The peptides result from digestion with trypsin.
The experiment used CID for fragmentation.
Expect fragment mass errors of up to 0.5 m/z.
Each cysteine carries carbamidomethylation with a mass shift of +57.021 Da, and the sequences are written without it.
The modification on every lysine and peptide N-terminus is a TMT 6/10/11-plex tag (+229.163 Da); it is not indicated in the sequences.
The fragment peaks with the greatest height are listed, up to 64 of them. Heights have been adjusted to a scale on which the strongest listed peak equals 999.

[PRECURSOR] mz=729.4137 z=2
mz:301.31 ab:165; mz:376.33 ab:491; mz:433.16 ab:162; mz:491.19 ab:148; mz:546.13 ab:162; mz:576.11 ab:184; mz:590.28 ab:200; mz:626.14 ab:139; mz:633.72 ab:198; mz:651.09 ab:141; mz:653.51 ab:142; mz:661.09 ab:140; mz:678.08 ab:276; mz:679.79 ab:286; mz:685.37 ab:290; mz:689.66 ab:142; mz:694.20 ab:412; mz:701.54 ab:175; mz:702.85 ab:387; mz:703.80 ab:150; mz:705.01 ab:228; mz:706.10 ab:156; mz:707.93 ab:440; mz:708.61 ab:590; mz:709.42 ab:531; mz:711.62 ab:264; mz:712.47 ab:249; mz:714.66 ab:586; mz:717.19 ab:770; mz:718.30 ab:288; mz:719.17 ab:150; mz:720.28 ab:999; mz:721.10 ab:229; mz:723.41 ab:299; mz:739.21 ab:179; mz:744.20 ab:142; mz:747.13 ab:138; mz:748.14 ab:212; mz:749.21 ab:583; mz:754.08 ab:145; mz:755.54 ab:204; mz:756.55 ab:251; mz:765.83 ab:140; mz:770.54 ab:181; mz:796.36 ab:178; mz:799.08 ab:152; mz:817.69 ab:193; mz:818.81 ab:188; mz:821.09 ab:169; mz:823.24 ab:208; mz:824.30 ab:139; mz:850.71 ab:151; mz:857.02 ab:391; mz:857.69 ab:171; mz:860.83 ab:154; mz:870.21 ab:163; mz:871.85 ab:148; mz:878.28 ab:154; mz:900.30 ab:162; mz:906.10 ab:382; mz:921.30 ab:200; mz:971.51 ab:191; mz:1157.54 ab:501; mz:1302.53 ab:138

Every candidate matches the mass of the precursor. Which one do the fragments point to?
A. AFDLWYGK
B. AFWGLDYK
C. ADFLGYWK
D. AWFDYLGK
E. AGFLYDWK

Candidate D. The matched b and y ions number 4 for A, 4 for B, 3 for C, 9 for D and 3 for E.

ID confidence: 99%
Interpreted peaks: 301.31 b1 | 376.33 y1 | 433.16 y2 | 546.13 y3 | 709.42 y4 | 720.28 precursor-H2O^2+ | 749.21 b4 | 971.51 y6 | 1157.54 y7